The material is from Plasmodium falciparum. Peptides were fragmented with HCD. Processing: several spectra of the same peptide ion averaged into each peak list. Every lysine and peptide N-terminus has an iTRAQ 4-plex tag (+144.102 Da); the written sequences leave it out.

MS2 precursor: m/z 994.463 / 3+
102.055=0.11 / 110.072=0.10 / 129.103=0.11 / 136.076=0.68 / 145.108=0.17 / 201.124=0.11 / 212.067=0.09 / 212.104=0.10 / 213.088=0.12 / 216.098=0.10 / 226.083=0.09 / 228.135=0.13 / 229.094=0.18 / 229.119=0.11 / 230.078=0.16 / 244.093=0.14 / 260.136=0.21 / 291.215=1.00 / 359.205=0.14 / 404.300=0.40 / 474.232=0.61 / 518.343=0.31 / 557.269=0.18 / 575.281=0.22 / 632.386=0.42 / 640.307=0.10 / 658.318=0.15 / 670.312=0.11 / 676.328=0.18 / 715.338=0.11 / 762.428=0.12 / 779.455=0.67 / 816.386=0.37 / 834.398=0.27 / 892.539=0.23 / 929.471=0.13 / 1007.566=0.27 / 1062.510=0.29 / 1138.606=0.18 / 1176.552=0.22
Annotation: 102.055: imm E, 136.076: imm Y, 145.108: cleaved tag, 201.124: internal-LD-CO, 216.098: internal-NE-CO, 226.083: internal-NE-H2O, 228.135: internal-NL, 229.094: internal-NN, 229.119: internal-LD, 230.078: internal-DN, 244.093: internal-NE, 260.136: b1, 291.215: y1, 359.205: b2, 404.300: y2, 474.232: b3, 518.343: y3, 557.269: b4-H2O, 575.281: b4, 632.386: y4, 658.318: b5-H2O, 676.328: b5, 715.338: b6-H2O, 762.428: y5-NH3, 779.455: y5, 816.386: b7-H2O, 834.398: b7, 892.539: y6, 929.471: b8-H2O, 1007.566: y7, 1062.510: b9, 1138.606: y8, 1176.552: b10
Call: DVDTTGTLDNYGM(+15.99)GNEMDIFNNLK (high, 90%); else DVDTTGTLDNYGMGNEM(+15.99)DIFNNLK (very low, 5%)
These differ only in where the modification sits.
Mods: oxidation on M13
Molecular formula: C120[13C]6H197N31[15N]2O46S2
Calculated mass: 2980.3674 Da
Share of listed intensity explained: 92%
Source protein: Serine-repeat antigen protein 5 (SERA5, Q9TY95)
Location: 450-473
Protein's organism: Plasmodium falciparum
Residues whose order the peaks leave open: G6-T7, L8-D9, Y11-E16